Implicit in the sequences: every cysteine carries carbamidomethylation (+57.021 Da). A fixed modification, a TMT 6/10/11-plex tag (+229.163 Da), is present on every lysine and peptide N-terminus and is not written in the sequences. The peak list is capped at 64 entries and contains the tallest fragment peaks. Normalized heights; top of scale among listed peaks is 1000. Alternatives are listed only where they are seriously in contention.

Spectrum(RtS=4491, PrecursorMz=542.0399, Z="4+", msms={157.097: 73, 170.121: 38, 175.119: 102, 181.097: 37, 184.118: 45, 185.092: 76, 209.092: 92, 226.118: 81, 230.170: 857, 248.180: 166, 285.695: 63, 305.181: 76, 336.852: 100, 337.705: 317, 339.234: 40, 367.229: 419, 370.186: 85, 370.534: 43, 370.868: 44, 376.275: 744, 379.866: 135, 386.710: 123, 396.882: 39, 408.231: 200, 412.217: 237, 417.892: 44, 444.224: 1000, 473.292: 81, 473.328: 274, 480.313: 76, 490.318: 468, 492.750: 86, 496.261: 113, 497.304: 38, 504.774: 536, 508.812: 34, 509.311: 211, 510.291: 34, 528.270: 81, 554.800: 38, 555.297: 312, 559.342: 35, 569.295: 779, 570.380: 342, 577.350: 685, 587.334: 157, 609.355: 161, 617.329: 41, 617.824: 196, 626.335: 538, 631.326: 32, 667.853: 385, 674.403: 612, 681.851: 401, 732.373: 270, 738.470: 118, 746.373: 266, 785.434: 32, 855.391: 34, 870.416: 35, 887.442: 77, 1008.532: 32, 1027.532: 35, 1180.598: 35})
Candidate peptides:
* HLEQRDEPQEPSNK (0.99)
Modified residues: only the fixed ones; Elemental formula: C86[13C]8H151N25[15N]2O31; Monoisotopic mass: 2164.1278 Da; Mass error: +1.2 ppm; Share of listed intensity explained: 59%; Backbone bonds with an ion: 11 of 13; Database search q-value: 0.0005; From protein: Nucleoprotein TPR (TPR, P12270); Organism: Homo sapiens; Residues whose order the peaks leave open: Q4-D6
Annotation: [(157.10, "PS-CO internal"), (184.12, "b1++"), (185.09, "PS internal"), (226.12, "PQ internal"), (230.17, "cleaved tag"), (305.18, "b3++"), (336.85, "b6+++"), (337.71, "y4++"), (339.23, "a1"), (367.23, "b1"), (376.28, "y1"), (379.87, "b7+++"), (412.22, "b8+++"), (473.29, "y2-NH3"), (480.31, "b2"), (490.32, "y2"), (496.26, "b6-NH3++"), (504.77, "b6++"), (559.34, "y3-H2O"), (569.30, "b7++"), (577.35, "y3"), (609.36, "b3"), (617.82, "b8++"), (674.40, "y4"), (681.85, "b9++"), (746.37, "b10++"), (785.43, "y5-H2O"), (1008.53, "b6")]

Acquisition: The specimen is from Homo sapiens. The protease used was trypsin. Recorded with HCD fragmentation (instrument: Q Exactive).